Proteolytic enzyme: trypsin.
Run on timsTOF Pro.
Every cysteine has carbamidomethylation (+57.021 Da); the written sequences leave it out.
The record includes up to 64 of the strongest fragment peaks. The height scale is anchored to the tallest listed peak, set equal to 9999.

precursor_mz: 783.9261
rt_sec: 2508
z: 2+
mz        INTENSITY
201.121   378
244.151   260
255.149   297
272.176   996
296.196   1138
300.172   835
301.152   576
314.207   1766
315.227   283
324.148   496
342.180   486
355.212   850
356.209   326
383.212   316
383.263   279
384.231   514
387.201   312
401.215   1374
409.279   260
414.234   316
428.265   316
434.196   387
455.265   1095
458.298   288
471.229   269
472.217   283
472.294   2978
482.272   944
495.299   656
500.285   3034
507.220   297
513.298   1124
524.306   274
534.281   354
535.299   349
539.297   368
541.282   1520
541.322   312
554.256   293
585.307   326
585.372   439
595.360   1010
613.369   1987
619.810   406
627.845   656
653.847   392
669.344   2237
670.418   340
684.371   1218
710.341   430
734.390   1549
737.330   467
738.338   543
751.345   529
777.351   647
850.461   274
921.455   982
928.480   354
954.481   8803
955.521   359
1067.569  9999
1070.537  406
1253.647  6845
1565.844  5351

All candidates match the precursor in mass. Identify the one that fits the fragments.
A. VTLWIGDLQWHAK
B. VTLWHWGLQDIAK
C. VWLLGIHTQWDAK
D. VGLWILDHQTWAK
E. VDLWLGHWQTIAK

VTLWIGDLQWHAK, candidate A. Counting the matched b and y ions gives 12 for A, 7 for B, 1 for C, 1 for D and 2 for E.

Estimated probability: 99%
Labelled peaks:
| m/z | ion |
|---|---|
| 355.212 | y3 |
| 541.282 | y4 |
| 669.344 | y5 |
| 954.481 | y8 |
| 1067.569 | y9 |
| 534.281 | y9 2+ |
| 1253.647 | y10 |
| 734.390 | y12 2+ |
| 201.121 | b2 |
| 314.207 | b3 |
| 500.285 | b4 |
| 613.369 | b5 |
| 383.212 | y6-NH3 2+ |
| 296.196 | b3-H2O |
| 482.272 | b4-H2O |
| 595.360 | b5-H2O |
| 472.294 | a4 |
| 585.372 | a5 |
| 272.176 | internal LW-CO |
| 300.172 | internal LW |
| 401.215 | internal TLW |
| 472.217 | internal WIGD |